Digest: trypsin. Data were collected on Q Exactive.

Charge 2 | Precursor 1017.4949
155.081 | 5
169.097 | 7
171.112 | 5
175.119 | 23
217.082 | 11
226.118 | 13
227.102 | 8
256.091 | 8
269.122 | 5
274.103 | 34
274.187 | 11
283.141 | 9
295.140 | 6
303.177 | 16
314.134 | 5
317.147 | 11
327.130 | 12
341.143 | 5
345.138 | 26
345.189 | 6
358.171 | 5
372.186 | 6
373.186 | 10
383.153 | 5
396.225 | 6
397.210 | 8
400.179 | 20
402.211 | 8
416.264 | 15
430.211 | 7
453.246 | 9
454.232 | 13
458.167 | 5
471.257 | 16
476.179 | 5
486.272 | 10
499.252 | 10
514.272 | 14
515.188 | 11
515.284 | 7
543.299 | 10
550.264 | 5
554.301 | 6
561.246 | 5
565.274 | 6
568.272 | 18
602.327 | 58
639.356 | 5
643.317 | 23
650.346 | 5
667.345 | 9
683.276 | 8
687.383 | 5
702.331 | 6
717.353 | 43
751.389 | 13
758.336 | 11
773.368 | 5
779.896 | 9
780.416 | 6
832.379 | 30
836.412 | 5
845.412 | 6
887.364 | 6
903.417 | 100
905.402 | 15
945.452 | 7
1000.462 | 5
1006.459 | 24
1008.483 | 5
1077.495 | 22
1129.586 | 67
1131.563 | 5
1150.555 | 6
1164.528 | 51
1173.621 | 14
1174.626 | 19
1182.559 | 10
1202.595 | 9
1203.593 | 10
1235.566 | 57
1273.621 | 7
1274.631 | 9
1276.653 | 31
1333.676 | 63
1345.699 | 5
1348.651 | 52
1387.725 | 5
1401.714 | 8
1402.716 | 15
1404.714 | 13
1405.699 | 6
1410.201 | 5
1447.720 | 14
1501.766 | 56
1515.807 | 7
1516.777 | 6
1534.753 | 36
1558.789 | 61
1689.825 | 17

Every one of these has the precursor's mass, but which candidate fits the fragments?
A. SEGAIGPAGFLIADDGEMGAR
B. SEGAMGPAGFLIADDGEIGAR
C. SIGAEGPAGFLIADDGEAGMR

Answer: B
Ion matches (b and y): 7 for A, 23 for B and 1 for C.

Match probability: 0.90
Peak annotations: 155.081 [int GP]; 169.097 [int PA]; 171.112 [int IG]; 175.119 [y1]; 217.082 [b2]; 226.118 [int GPA]; 256.091 [b3-H2O]; 274.103 [b3]; 283.141 [int GPAG]; 303.177 [y3]; 317.147 [a4]; 327.130 [b4-H2O]; 345.138 [b4]; 373.186 [int PAGF]; 416.264 [y4]; 458.167 [b5-H2O]; 476.179 [b5]; 486.272 [int PAGFL]; 515.188 [b6-H2O]; 602.327 [y6]; 667.345 [y13^2+]; 683.276 [b8-H2O]; 717.353 [y7]; 751.389 [y15^2+]; 779.896 [y16^2+]; 832.379 [y8]; 836.412 [y17-H2O^2+]; 845.412 [y17^2+]; 887.364 [b10-H2O]; 903.417 [y9]; 1000.462 [b11-H2O]; 1008.483 [parent-H2O^2+]; 1129.586 [y11]; 1202.595 [b13]; 1203.593 [b13 isotope]; 1276.653 [y12]; 1333.676 [y13]; 1404.714 [y14]; 1501.766 [y15]; 1558.789 [y16]; 1689.825 [y17]